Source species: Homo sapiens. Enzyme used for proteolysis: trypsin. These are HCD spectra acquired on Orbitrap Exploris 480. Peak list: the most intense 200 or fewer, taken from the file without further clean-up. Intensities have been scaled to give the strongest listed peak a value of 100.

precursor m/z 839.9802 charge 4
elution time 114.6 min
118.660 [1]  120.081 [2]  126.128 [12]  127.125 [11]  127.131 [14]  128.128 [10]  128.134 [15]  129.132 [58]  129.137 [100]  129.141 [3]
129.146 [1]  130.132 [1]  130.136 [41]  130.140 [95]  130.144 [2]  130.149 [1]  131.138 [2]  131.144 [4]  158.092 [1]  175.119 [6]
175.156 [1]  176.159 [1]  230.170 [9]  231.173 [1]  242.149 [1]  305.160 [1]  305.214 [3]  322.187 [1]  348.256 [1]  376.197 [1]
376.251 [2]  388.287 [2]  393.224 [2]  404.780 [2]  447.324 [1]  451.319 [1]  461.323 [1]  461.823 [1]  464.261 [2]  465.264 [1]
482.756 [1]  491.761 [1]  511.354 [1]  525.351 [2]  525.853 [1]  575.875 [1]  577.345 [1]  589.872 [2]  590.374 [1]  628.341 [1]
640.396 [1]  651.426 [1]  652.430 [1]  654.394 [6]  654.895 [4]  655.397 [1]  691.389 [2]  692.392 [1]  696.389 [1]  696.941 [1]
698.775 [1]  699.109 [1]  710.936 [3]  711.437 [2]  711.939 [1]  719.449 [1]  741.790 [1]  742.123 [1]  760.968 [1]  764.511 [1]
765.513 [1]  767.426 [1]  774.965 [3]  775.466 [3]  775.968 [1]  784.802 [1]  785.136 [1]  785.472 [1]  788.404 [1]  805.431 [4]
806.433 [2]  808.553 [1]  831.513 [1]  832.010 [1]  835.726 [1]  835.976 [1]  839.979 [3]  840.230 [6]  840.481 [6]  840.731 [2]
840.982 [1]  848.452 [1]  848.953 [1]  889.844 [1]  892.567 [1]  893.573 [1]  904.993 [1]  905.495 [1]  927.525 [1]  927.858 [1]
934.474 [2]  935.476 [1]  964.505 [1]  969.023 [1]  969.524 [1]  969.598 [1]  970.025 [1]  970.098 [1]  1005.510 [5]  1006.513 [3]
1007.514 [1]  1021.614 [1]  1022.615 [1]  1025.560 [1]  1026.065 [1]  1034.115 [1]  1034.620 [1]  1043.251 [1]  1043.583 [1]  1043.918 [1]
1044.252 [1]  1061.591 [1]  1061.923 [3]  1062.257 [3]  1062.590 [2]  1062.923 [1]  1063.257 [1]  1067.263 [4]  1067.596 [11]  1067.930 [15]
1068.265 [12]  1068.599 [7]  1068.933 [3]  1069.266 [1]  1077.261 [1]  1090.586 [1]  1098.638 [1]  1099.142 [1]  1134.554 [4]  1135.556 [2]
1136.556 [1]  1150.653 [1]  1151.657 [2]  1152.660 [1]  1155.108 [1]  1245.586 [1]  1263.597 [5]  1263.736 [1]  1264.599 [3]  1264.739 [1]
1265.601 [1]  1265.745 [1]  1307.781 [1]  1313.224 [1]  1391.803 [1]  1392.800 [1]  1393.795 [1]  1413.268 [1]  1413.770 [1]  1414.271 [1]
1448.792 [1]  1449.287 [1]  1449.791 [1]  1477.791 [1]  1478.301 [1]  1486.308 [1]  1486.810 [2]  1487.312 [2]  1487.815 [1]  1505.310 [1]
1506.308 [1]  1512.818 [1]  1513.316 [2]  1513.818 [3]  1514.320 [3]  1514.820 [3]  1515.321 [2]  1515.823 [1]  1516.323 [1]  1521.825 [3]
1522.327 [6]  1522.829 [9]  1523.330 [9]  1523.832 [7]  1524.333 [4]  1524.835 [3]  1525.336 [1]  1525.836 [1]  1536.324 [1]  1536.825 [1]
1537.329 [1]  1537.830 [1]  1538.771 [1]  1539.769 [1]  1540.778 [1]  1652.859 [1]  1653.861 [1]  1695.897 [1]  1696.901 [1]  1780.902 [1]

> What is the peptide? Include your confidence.
1) [TMTpro]-AK[TMTpro]LQEEIQLK[TMTpro]EEAENNLAAFR [very strong, 99%]

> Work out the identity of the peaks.
175.119 -> y1 | 322.187 -> y2 | 393.224 -> y3 | 464.261 -> y4 | 577.345 -> y5 | 691.389 -> y6 | 805.431 -> y7 | 934.474 -> y8 | 1005.510 -> y9 | 1134.554 -> y10 | 1263.597 -> y11 | 1695.897 -> y12 | 848.452 -> y12++ | 904.993 -> y13++ | 969.023 -> y14++ | 1025.560 -> y15++ | 376.251 -> b1 | 808.553 -> b2 | 404.780 -> b2++ | 461.323 -> b3++ | 525.351 -> b4++ | 589.872 -> b5++ | 1307.781 -> b6 | 654.394 -> b6++ | 710.936 -> b7++ | 774.965 -> b8++ | 831.513 -> b9++ | 698.775 -> b10+++ | 741.790 -> b11+++ | 784.802 -> b12+++ | 927.525 -> b16+++ | 1061.591 -> b20+++ | 158.092 -> y1-NH3 | 305.160 -> y2-NH3 | 376.197 -> y3-NH3 | 788.404 -> y7-NH3 | 1245.586 -> y11-H2O | 348.256 -> a1 | 835.726 -> prec-NH3++++ | 839.979 -> prec++++ | 242.149 -> int. LQ | 120.081 -> immonium F | 305.214 -> cleaved tag | 126.128 -> tag reporter | 127.125 -> tag reporter | 127.131 -> tag reporter | 128.128 -> tag reporter | 128.134 -> tag reporter | 129.132 -> tag reporter | 129.137 -> tag reporter | 129.141 -> tag reporter | 129.146 -> tag reporter | 130.132 -> tag reporter | 130.136 -> tag reporter | 130.140 -> tag reporter | 130.144 -> tag reporter | 131.138 -> tag reporter | 131.144 -> tag reporter | 461.823 -> b3++ isotope | 465.264 -> y4 isotope | 525.853 -> b4++ isotope | 590.374 -> b5++ isotope | 654.895 -> b6++ isotope | 655.397 -> b6++ 2nd isotope | 692.392 -> y6 isotope | 699.109 -> b10+++ isotope | 711.437 -> b7++ isotope | 711.939 -> b7++ 2nd isotope | 742.123 -> b11+++ isotope | 775.466 -> b8++ isotope | 775.968 -> b8++ 2nd isotope | 785.136 -> b12+++ isotope | 785.472 -> b12+++ 2nd isotope | 806.433 -> y7 isotope | 832.010 -> b9++ isotope | 835.976 -> prec-NH3++++ isotope | 840.230 -> prec++++ isotope | 840.481 -> prec++++ 2nd isotope | 840.731 -> prec++++ 3rd isotope | 848.953 -> y12++ isotope | 905.495 -> y13++ isotope | 927.858 -> b16+++ isotope | 935.476 -> y8 isotope | 969.524 -> y14++ isotope | 970.025 -> y14++ 2nd isotope | 1006.513 -> y9 isotope | 1007.514 -> y9 2nd isotope | 1026.065 -> y15++ isotope | 1061.923 -> b20+++ isotope | 1062.257 -> b20+++ 2nd isotope | 1062.590 -> b20+++ 3rd isotope | 1135.556 -> y10 isotope | 1136.556 -> y10 2nd isotope | 1264.599 -> y11 isotope | 1265.601 -> y11 2nd isotope | 1696.901 -> y12 isotope

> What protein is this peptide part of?
Desmin (DES, P17661), residues 192 to 212.